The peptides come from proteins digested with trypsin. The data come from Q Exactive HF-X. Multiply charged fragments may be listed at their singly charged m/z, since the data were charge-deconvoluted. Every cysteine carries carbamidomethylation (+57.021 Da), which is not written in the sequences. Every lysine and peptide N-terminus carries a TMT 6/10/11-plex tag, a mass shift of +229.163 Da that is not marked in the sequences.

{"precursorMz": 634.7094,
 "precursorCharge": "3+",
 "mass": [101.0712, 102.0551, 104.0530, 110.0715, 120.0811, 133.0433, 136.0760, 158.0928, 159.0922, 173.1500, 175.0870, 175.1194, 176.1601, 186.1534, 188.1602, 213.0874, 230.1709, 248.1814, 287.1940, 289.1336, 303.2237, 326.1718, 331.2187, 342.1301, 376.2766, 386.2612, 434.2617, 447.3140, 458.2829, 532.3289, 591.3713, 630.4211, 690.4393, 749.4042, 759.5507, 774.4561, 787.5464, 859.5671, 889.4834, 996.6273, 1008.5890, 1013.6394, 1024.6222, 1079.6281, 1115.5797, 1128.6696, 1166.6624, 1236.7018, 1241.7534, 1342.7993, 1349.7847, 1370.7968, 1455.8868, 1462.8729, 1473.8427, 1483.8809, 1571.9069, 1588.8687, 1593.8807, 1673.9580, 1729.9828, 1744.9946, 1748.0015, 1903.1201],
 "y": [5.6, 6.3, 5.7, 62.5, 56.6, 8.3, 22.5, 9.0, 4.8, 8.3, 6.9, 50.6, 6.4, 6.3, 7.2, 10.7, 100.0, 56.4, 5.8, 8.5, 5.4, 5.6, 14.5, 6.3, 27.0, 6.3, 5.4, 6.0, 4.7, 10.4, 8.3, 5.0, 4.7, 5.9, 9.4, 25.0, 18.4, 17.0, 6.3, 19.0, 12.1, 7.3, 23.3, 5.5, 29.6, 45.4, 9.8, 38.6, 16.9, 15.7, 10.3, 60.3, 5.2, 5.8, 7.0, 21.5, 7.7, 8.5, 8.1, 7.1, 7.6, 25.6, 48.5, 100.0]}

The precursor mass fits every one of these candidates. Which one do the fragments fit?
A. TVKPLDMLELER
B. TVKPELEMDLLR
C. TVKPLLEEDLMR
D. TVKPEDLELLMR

Answer: D
b and y ions matched to peaks: 5 for A, 7 for B, 6 for C and 13 for D.

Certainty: confident
Peak assignments: 230.1709 = cleaved tag; 1370.7968 = b8; 175.1194 = y1; 1128.6696 = b6; 1115.5797 = y9; 774.4561 = y6; 1483.8809 = b9; 787.5464 = b3; 1241.7534 = b7; 1342.7993 = a8; 331.2187 = b1; 532.3289 = y4; 759.5507 = a3; 158.0928 = y1-NH3; 289.1336 = y2-NH3; 1571.9069 = y11; 1013.6394 = b5; 102.0551 = imm. E; 342.1301 = int(PED); 889.4834 = y7; 104.0530 = imm. M; 303.2237 = a1; 1455.8868 = a9